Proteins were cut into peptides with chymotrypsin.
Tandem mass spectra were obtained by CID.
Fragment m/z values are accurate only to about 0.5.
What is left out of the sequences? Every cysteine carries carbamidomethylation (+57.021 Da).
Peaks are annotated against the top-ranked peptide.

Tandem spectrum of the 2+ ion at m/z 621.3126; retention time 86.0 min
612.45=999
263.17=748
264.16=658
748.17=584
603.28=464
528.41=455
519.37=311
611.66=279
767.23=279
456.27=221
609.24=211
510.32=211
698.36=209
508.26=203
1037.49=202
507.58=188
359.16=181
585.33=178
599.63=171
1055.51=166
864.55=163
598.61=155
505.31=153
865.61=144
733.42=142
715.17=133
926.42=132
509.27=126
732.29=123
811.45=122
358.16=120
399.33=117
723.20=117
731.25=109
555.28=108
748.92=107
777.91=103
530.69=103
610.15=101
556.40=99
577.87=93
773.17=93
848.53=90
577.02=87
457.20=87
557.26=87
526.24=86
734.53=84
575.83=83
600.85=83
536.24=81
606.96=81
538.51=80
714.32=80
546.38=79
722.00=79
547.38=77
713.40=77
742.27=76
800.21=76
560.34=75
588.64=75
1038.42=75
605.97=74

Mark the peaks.
519.37 = b9 2+ or y8-H2O 2+ | 526.24 = b5-H2O | 528.41 = y8 2+ | 577.87 = y9 2+ | 585.33 = y4 | 612.45 = prec-H2O 2+ | 698.36 = y5 | 811.45 = y6 | 926.42 = y7 | 1037.49 = b9 | 1055.51 = y8

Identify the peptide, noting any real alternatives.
{"SVEDILKDHW": "very strong"}

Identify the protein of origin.
Phosphoglucomutase-1 (PGM1, P36871), residues 408 to 417.

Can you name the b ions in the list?
b9.